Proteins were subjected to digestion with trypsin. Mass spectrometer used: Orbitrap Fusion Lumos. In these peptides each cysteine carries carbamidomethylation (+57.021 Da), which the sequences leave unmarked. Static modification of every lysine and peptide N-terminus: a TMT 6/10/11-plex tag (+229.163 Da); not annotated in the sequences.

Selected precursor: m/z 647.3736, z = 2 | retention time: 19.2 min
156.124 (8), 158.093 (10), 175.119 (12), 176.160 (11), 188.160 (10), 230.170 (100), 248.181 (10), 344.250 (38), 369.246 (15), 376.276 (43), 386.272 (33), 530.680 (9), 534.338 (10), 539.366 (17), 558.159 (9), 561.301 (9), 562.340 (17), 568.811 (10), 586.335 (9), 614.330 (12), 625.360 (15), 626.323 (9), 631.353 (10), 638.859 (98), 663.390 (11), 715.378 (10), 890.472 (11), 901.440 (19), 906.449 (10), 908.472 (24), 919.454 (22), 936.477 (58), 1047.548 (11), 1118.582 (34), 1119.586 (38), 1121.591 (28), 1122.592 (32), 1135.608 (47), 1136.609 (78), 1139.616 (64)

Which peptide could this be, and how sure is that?
1. RMNTGEK (90%)

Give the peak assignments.
230.17 = cleaved tag, 376.28 = y1+, 386.27 = b1+, 562.34 = y3+, 614.33 = b3-NH3+, 631.35 = b3+, 638.86 = p-NH3++, 663.39 = y4+, 715.38 = b4-NH3+, 901.44 = b6-NH3+, 908.47 = y6+

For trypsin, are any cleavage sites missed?
1 missed: after R1.

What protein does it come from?
Syntaxin-binding protein 1 (Stxbp1, O08599), residues 315 to 321.

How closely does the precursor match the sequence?
The calculated m/z equals 647.3711; accordingly, the error equals +3.9 ppm.